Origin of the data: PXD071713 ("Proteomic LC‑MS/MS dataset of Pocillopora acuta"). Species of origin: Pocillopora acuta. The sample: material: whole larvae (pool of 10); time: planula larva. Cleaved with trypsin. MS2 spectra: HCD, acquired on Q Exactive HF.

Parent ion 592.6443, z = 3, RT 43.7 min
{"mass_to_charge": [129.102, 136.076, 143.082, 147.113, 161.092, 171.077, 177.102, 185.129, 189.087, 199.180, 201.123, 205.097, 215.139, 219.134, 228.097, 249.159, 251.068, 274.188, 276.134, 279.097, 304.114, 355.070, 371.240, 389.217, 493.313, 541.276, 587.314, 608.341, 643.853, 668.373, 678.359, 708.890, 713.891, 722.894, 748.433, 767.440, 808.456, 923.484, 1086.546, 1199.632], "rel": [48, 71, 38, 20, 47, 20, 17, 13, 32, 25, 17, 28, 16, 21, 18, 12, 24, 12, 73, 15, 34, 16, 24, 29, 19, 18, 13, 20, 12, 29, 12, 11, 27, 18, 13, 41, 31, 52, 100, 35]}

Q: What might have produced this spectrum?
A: STGFALIYDSLDFAKK
Chance of being right: 0.99

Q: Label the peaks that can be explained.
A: 147.11 -> y(1); 493.31 -> y(4); 608.34 -> y(5); 808.46 -> y(7); 923.48 -> y(8); 1086.55 -> y(9); 1199.63 -> y(10); 189.09 -> b(2); 129.10 -> y(1)-H2O; 171.08 -> b(2)-H2O; 228.10 -> b(3)-H2O; 161.09 -> a(2); 177.10 -> int GF-CO; 185.13 -> int AL; 201.12 -> int SL; 205.10 -> int GF; 276.13 -> int GFA; 279.10 -> int YD; 389.22 -> int GFAL; 136.08 -> imm. Y

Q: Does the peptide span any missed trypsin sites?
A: 1, C-terminal to K15.